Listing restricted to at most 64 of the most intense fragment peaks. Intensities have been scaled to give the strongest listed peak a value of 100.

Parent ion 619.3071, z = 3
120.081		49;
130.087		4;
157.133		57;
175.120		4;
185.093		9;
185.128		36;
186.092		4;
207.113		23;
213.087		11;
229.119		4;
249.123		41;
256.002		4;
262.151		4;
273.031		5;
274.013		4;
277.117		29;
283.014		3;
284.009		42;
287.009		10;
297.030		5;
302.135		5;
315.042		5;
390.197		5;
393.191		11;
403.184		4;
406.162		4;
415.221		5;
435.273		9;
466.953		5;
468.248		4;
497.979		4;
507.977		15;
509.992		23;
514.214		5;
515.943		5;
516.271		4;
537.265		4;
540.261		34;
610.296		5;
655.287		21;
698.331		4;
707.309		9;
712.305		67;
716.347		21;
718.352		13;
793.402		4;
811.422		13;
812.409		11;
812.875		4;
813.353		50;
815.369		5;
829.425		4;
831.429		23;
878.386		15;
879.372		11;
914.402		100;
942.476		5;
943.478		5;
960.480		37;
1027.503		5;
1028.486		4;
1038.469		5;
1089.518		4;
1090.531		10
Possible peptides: {"ALETSVDLITTGDFMSR": "99%"}
PTMs: none
Elemental formula: C79H130N20O29S
Precursor error: -2.1 ppm
Share of listed intensity explained: 52%
Backbone bonds with an ion: 12 of 16
Precursor neutral mass: 1854.899 Da
Residues the ladder does not order: A1-L2, E3-T4, S5-D7
Assigned peaks: 120.081 -> immonium F | 157.133 -> a2 | 175.120 -> y1 | 185.128 -> b2 | 229.119 -> internal DL | 262.151 -> y2 | 302.135 -> internal SVD | 393.191 -> y3 | 403.184 -> internal TSVD | 415.221 -> b4 | 540.261 -> y4 | 655.287 -> y5 | 698.331 -> b7-H2O | 712.305 -> y6 | 716.347 -> b7 | 811.422 -> b8-H2O | 813.353 -> y7 | 829.425 -> b8 | 914.402 -> y8

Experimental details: Species sampled: Homo sapiens. Digested with trypsin. Spectra were acquired by HCD fragmentation.